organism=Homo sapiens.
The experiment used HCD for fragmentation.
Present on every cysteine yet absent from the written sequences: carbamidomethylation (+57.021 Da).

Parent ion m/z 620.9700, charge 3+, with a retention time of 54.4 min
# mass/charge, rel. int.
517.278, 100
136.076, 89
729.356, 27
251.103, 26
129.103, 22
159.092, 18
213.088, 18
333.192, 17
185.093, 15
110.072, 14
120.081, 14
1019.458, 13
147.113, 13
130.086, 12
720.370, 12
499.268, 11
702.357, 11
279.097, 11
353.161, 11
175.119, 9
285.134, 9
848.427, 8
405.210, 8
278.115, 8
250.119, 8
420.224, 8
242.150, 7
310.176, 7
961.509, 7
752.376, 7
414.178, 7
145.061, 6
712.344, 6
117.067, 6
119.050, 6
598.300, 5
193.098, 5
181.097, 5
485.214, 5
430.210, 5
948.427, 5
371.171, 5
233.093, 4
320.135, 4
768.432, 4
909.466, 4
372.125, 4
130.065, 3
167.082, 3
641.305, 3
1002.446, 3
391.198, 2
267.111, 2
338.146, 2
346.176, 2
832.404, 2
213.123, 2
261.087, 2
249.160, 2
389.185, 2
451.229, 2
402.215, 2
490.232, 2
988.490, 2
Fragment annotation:
ion	m/z
immonium H	110.072
a2	117.067
immonium F	120.081
y1-18	129.103
y1-17	130.086
immonium Y	136.076
b2	145.061
y1	147.113
immonium W	159.092
PS-18 internal	167.082
PS internal	185.093
PD internal	213.088
YN-28 internal	250.119
HE internal	267.111
YN internal	278.115
FH internal	285.134
HEA-18 internal	320.135
y2	333.192
HEA internal	338.146
PSW-18 internal	353.161
PSW internal	371.171
YNL internal	391.198
y3-18	402.215
FHE internal	414.178
y3	420.224
HEAI internal	451.229
FHEA internal	485.214
y4-18	499.268
y4	517.278
y12^2	720.370
y6	729.356
b8	948.427
b9	1019.458
Sequence: SGYNLFHEAIPDPSWK
Probability: 99%
Alternatives: none
Intensity explained: 74%
Cleavages seen: 9 of 15
Source protein: D-amino-acid oxidase (DAO, P14920)
Position in protein: 93-108
Organism: Homo sapiens
Order not fixed by the main ion series: S1-G2, Y3-N4, L5-E8, P11-D12